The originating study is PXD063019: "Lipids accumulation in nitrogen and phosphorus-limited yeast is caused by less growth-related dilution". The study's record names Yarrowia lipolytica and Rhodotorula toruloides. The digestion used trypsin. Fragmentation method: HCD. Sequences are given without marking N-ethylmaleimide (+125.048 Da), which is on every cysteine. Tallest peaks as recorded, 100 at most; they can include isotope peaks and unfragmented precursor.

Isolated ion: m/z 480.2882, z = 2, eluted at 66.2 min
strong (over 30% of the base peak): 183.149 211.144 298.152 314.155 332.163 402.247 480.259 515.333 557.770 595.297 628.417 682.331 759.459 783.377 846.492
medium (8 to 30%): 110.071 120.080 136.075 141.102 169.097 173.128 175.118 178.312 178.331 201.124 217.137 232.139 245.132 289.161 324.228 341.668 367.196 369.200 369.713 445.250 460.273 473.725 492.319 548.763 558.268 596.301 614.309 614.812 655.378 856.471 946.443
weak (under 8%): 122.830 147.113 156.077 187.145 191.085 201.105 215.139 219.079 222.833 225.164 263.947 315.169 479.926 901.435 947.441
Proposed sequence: LSMLILNR [secure, 99%]
Backbone bonds with an ion: 7 of 7; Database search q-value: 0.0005; Order not fixed by the main ion series: none
Interpreted peaks:
173.128: a2
175.118: y1
201.124: b2
289.161: y2
314.155: b3-H2O
332.163: b3
402.247: y3
445.250: b4
515.333: y4
628.417: y5
759.459: y6
846.492: y7